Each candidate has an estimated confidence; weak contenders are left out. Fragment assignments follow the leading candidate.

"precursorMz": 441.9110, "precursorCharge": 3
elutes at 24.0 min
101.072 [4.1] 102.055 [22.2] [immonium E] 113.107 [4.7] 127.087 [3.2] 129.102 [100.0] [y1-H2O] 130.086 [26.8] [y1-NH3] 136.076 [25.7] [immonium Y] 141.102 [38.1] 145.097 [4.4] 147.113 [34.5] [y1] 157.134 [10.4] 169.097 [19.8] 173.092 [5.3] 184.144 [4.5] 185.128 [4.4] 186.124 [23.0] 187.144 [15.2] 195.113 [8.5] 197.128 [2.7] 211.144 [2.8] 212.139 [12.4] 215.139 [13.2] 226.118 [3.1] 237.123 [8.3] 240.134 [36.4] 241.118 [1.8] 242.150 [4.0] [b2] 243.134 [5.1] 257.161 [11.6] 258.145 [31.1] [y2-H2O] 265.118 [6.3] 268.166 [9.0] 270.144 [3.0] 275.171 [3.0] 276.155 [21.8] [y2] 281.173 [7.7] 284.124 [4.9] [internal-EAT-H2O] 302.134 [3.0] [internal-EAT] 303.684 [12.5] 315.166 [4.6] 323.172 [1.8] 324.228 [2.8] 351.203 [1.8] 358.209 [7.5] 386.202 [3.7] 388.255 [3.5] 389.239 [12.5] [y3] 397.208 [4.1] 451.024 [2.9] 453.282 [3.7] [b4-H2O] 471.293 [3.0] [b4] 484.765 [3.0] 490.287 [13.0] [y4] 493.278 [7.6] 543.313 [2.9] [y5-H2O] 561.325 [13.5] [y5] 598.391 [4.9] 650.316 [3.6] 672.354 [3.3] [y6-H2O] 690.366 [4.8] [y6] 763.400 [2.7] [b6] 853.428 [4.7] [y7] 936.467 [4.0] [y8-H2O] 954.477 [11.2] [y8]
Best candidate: (cam)-IAKTYEATLEK
Estimated confidence: 65%
Close rivals: IAK(cam)TYEATLEK (5%)
The site of the modification is ambiguous.
Neutral mass: 1322.711 Da

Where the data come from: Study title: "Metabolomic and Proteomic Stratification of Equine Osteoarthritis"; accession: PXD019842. Sample source (organism): Equus caballus. The sample: material: synovial fluid; extract: native (no depletion). Proteins were cut into peptides with trypsin. Data acquired on Q Exactive.